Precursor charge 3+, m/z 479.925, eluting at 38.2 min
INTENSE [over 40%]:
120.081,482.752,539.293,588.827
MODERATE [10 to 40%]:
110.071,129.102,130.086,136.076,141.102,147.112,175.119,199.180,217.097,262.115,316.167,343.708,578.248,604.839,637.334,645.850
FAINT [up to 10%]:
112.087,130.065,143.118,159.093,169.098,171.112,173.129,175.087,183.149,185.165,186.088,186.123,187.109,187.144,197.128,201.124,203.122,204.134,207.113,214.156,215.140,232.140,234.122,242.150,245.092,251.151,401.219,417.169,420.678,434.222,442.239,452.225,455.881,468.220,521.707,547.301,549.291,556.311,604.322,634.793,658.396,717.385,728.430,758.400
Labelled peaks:
175.12: y1
232.14: y2
343.71: y6^2
401.22: y7^2
482.75: y8^2
539.29: y9^2
588.83: y10^2
645.85: y11^2
262.12: b2
637.33: b5
245.09: b2-NH3
234.12: a2
143.12: internal-GI-CO
171.11: internal-GI
186.09: internal-QG
112.09: immonium R-NH3
120.08: immonium F
136.08: immonium Y
Sequences that fit:
#1 FNVLYDRQGIGR, almost certain
PTMs: none
Molecular formula: C64H100N20O18
Theoretical neutral mass: 1436.7524 Da
Explained intensity: 50%
Backbone bonds with an ion: 8 of 11
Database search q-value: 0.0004
Residues whose order the peaks leave open: R7-I10

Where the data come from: The study's record names Homo sapiens and Mus musculus. The sample: strain: C57BL/6; material: cerebellum; genotype: Sacs knockout; extract: whole tissue lysate (8 M urea); method: Orbitrap Exploris 480. Proteins were digested with trypsin. Fragmentation mode: HCD.